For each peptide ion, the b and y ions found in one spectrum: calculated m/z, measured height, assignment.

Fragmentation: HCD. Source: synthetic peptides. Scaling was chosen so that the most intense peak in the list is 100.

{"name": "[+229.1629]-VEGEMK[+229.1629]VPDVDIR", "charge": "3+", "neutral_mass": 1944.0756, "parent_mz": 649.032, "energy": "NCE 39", "peaks": [[175.119, 19, "y(1)"], [288.203, 100, "y(2)"], [329.239, 6, "b(1)"], [458.281, 4, "b(2)"], [502.298, 8, "y(4)"], [515.303, 1, "b(3)"], [566.825, 11, "b(6) 2+"], [616.360, 10, "b(7) 2+"], [644.345, 5, "b(4)"], [714.378, 3, "y(6)"], [722.400, 10, "b(9) 2+"], [771.934, 1, "b(10) 2+"], [775.386, 2, "b(5)"], [808.929, 1, "y(12) 2+"], [813.446, 1, "y(7)"], [829.447, 13, "b(11) 2+"]]}

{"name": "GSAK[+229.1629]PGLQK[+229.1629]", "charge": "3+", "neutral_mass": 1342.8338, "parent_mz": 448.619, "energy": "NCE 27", "peaks": [[145.061, 4, "b(2)"], [216.098, 2, "b(3)"], [252.671, 3, "y(2) 2+"], [287.182, 13, "b(4) 2+"], [309.213, 3, "y(3) 2+"], [335.708, 7, "b(5) 2+"], [364.219, 3, "b(6) 2+"], [376.276, 24, "y(1)"], [386.250, 100, "y(5) 2+"], [420.761, 18, "b(7) 2+"], [484.790, 4, "b(8) 2+"], [504.334, 39, "y(2)"], [564.879, 6, "y(6) 2+"], [573.356, 60, "b(4)"], [600.397, 3, "y(7) 2+"], [617.418, 7, "y(3)"], [674.440, 15, "y(4)"], [771.493, 48, "y(5)"]]}

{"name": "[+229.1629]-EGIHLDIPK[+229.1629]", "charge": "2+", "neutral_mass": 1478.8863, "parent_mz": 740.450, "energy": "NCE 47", "peaks": [[333.692, 5, "b(4) 2+"], [359.213, 43, "b(1)"], [376.276, 35, "y(1)"], [416.234, 100, "b(2)"], [447.748, 4, "b(6) 2+"], [473.328, 95, "y(2)"], [529.318, 59, "b(3)"], [586.413, 10, "y(3)"], [666.377, 28, "b(4)"], [701.440, 3, "y(4)"], [779.461, 5, "b(5)"], [814.524, 2, "y(5)"], [894.488, 27, "b(6)"]]}

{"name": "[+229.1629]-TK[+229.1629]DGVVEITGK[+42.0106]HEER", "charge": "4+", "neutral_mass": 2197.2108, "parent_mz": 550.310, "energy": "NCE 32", "peaks": [[175.119, 8, "y(1)"], [285.635, 16, "y(4) 2+"], [304.162, 11, "y(2)"], [370.688, 5, "y(5) 2+"], [399.199, 11, "y(6) 2+"], [402.255, 15, "b(3) 2+"], [430.766, 7, "b(4) 2+"], [433.204, 11, "y(3)"], [449.723, 20, "y(7) 2+"], [480.300, 36, "b(5) 2+"], [506.265, 21, "y(8) 2+"], [529.834, 41, "b(6) 2+"], [570.263, 26, "y(4)"], [570.786, 2, "y(9) 2+"], [589.345, 5, "b(12) 3+"], [594.355, 100, "b(7) 2+"], [620.320, 2, "y(10) 2+"], [632.359, 6, "b(13) 3+"], [650.897, 23, "b(8) 2+"], [675.374, 5, "b(14) 3+"], [698.365, 1, "y(12) 2+"], [701.421, 6, "b(9) 2+"], [729.932, 4, "b(10) 2+"], [740.369, 5, "y(5)"], [797.390, 20, "y(6)"], [814.985, 5, "b(11) 2+"], [898.438, 16, "y(7)"], [1011.522, 3, "y(8)"], [1140.564, 2, "y(9)"]]}